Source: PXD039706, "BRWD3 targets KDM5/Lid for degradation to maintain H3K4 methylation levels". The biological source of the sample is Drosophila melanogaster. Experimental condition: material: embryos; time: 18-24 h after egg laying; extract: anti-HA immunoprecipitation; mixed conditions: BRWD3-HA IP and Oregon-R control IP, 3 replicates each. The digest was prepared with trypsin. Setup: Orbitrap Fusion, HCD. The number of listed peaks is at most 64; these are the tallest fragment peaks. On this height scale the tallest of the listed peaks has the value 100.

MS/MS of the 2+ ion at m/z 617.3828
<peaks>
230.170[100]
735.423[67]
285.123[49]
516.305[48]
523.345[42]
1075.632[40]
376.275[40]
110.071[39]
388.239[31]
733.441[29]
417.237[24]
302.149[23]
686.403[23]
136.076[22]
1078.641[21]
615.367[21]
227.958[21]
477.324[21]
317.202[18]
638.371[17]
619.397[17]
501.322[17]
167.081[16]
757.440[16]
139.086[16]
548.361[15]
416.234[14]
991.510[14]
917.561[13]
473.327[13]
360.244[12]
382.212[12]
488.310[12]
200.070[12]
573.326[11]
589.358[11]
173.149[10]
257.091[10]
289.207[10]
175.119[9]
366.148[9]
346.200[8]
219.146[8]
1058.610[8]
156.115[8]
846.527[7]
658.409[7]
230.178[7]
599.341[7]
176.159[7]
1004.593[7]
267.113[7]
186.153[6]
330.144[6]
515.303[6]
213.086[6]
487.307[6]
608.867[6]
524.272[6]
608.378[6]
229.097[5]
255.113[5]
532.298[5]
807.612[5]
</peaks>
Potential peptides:
1. [TMT6plex]-SALNAATK[TMT6plex] | very high
Chemical formula: C48[13C]8H98N12[15N]2O16
Calculated mass: 1232.7494 Da
Share of listed intensity explained: 38%
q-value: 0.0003
From protein: LD36273p (sni, Q9W3H4)
Position in protein: 174-181
Organism: Drosophila melanogaster
Observed mass: 1232.751 Da
Peak identities:
y1: 376.275
y2: 477.324
y3: 548.361
y4: 619.397
y5: 733.441
y6: 846.527
y7: 917.561
b1: 317.202
b2: 388.239
b3: 501.322
b4: 615.367
b5: 686.403
b6: 757.440
a1: 289.207
a2: 360.244
a3: 473.327
a5: 658.409
precursor-H2O²⁺: 608.378
precursor-NH3²⁺: 608.867
tag ion: 230.170